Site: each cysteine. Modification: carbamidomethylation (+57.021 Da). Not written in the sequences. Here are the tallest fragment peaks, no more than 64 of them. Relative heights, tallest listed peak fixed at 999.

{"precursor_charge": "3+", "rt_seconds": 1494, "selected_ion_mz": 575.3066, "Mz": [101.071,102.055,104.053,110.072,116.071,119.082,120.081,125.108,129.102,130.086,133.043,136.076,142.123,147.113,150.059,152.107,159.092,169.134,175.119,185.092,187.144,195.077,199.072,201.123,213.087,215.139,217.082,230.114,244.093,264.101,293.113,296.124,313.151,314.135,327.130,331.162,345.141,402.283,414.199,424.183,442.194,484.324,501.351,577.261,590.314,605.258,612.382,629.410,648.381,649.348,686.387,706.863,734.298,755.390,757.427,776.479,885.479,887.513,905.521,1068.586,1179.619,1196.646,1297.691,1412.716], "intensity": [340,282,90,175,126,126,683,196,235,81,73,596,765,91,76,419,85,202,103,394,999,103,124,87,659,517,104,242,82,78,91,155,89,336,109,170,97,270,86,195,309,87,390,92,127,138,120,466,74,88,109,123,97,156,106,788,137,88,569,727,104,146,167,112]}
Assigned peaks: 187.14 = a2 | 776.48 = y6 | 1068.59 = y8 | 120.08 = imm F | 213.09 = int(PD) | 136.08 = imm Y | 905.52 = y7 | 215.14 = b2 | 629.41 = y5 | 185.09 = int(PD-CO) | 501.35 = y4 | 101.07 = imm Q | 314.14 = int(TPD) | 442.19 = int(PDTQ) | 102.06 = imm E | 402.28 = y3 | 230.11 = int(TQ) | 129.10 = y1-H2O | 1297.69 = y10 | 755.39 = y12²⁺ | 296.12 = int(TPD-H2O) | 1196.65 = y9 | 605.26 = int(PDTQY) | 590.31 = y9-NH3²⁺ | 199.07 = int(DT-H2O) | 706.86 = y11²⁺ | 612.38 = y5-NH3 | 1412.72 = y11 | 327.13 = int(DTQ-H2O) | 217.08 = int(DT) | 1179.62 = y9-NH3 | 345.14 = int(DTQ) | 734.30 = int(PDTQYE) | 147.11 = y1 | 293.11 = int(YE) | 649.35 = y10²⁺ | 887.51 = y7-H2O | 484.32 = y4-NH3 | 130.09 = y1-NH3
Rank 1: LTPDTQYEFQVRVK
Conf.: secure, 99%
Calculated mass: 1722.8941 Da; Precursor mass error: +2.3 ppm; Bond coverage: 11 of 13; Protein's organism: Homo sapiens; Order taken from the database: L1-T2, R12-V13

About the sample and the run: The sample originates from Homo sapiens. Sample conditions: strain: EBV-transformed B-lymphoblastoid cell line; material: cells; medium: RPMI with 10% fetal calf serum; extract: HLA-DQ bound peptides, anti-DQ affinity purification and acid elution; method: nano-LC C18, Q Exactive data-dependent acquisition, positive mode. Spectra were acquired by HCD fragmentation.